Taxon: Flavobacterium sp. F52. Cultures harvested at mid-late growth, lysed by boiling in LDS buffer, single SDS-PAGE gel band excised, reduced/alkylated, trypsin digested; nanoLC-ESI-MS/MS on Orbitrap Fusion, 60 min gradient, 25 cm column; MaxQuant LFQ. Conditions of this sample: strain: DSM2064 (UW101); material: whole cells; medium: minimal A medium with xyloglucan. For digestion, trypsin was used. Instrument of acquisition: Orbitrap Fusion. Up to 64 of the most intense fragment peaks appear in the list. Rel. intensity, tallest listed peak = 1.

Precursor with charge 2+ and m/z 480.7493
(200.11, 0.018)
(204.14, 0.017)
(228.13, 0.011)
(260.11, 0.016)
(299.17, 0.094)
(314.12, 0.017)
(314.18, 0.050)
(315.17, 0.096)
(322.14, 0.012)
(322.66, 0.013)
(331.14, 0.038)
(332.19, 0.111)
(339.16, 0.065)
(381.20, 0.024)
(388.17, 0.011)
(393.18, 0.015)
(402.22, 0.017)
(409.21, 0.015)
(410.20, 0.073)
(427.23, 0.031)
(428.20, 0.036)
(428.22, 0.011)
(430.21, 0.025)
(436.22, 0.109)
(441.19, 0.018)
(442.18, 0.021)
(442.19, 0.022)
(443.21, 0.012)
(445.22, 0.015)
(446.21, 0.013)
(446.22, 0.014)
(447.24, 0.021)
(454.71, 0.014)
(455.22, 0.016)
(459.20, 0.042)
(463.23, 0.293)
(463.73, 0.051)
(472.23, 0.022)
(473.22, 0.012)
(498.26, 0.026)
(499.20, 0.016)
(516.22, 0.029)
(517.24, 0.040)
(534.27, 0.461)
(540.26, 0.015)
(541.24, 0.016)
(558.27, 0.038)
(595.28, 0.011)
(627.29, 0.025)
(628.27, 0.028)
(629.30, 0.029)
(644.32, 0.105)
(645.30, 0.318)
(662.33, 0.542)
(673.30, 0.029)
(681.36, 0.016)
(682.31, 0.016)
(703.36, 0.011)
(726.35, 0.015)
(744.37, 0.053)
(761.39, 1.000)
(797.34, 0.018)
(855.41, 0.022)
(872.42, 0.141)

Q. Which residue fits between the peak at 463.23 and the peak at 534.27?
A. It works out to 71.04, which fits alanine (A) (residue mass 71.04).

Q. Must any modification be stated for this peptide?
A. No.

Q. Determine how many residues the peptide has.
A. 9 amino acid residues.

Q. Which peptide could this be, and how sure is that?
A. AQVQAMQGK
How sure: near certain, 99%

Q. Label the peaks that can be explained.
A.
  228.13 internal QV
  260.11 internal MQ
  299.17 b3
  314.18 y3-H2O
  315.17 y3-NH3
  331.14 internal QAM
  332.19 y3
  381.20 y7 2+
  409.21 b4-H2O
  410.20 b4-NH3
  427.23 b4
  459.20 internal QAMQ
  463.23 y4
  472.23 parent-NH3 2+
  498.26 b5
  517.24 y5-NH3
  534.27 y5
  629.30 b6
  645.30 y6-NH3
  662.33 y6
  744.37 y7-NH3
  761.39 y7
  872.42 y8-NH3

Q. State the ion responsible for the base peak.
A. The identity of the m/z 761.39 peak is y7: the last 7 residues (VQAMQGK), charge 1+.

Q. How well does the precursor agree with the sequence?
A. Against the calculated m/z of 480.7502, the error is -1.9 ppm.